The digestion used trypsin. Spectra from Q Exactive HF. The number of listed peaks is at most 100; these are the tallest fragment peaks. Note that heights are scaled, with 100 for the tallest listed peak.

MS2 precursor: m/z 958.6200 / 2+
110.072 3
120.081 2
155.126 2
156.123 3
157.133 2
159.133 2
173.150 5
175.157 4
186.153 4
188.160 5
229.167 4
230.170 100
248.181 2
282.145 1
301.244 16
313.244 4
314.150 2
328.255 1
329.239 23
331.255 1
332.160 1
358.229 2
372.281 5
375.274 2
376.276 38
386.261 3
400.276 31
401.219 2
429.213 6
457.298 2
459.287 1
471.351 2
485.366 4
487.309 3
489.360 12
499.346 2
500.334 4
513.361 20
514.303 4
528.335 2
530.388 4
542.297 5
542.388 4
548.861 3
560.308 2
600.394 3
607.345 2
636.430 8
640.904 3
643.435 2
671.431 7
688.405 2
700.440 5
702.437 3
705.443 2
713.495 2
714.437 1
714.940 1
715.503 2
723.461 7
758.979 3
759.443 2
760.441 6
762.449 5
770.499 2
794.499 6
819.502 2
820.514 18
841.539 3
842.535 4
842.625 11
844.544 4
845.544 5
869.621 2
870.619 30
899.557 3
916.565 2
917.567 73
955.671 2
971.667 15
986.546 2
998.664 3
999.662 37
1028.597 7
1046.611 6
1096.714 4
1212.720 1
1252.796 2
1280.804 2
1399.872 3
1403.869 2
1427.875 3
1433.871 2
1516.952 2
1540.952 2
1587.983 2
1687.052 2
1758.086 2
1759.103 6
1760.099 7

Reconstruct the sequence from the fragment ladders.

For precursor m/z 958.6200 and charge 2+: neutral mass 1915.225 Da.

y ladder (C-terminus first), start = water + proton (19.018):
y1 376.276: +357.258 = K(+229.16)
y2 489.360: +113.084 = L/I
y3 636.430: +147.070 = F
y4 723.461: +87.031 = S
y5 820.514: +97.053 = P
y6 917.567: +97.053 = P
y7 1046.611: +129.044 = E
y8 1403.869: +357.258 = K(+229.16)
y9 1516.952: +113.083 = L/I
y10 1587.983: +71.031 = A
What remains between the final y ion and the whole peptide (MH+)? 328.25 = V with the terminal +229.16

b ladder from the N-terminus, baseline proton = 1.007:
b1 329.239: +328.232 = V with the terminal +229.16
b2 400.276: +71.037 = A
b3 513.361: +113.085 = L/I
b4 870.619: +357.258 = K(+229.16)
b5 999.662: +129.043 = E
b6 1096.714: +97.052 = P
b8 1280.804: +184.090 = a gap that could be P + S
b9 1427.875: +147.071 = F
b10 1540.952: +113.077 = L/I
From the last b ion to the whole peptide (MH+ - H2O): 357.27 = K(+229.16)

The sequence assigned to this spectrum is [TMT6plex]-VALK[TMT6plex]EPPSFIK[TMT6plex], and its computed mass is 1915.212 Da. The ladders do not distinguish L from I.

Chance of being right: 0.99
Assigned peaks:
230.170: cleaved tag
917.567: y6
376.276: y1
999.662: b5
400.276: b2
870.619: b4
329.239: b1
513.361: b3
820.514: y5
301.244: a1
971.667: a5
489.360: y2
842.625: a4
636.430: y3
671.431: internal ALK[TMT6plex]E
1028.597: y7-H2O
723.461: y4
429.213: internal PPSF
794.499: y10^2+
1046.611: y7
372.281: a2
542.297: internal PPSFI
500.334: b5^2+
1096.714: b6
542.388: internal ALK[TMT6plex]
485.366: a3
487.309: internal K[TMT6plex]E
702.437: y8^2+
548.861: b6^2+
640.904: b8^2+
1399.872: a9
899.557: y6-H2O
600.394: internal LK[TMT6plex]E
1427.875: b9
758.979: y9^2+
1587.983: y10
1516.952: y9
1403.869: y8
120.081: immonium F
1540.952: b10
1280.804: b8
314.150: internal PSF-H2O
471.351: y2-H2O
714.940: b9^2+ iso1
282.145: internal PPS
714.437: b9^2+
459.287: y6^2+
332.160: internal PSF
Probably co-isolated: [TMT6plex]-QVAASTAQLLVAC[Carbamidomethyl]K[TMT6plex], 2+, precursor 959.57. Ions: b2 457.298, b3 528.335, y3 607.345, y5 819.502, b8 986.546, b10 1212.720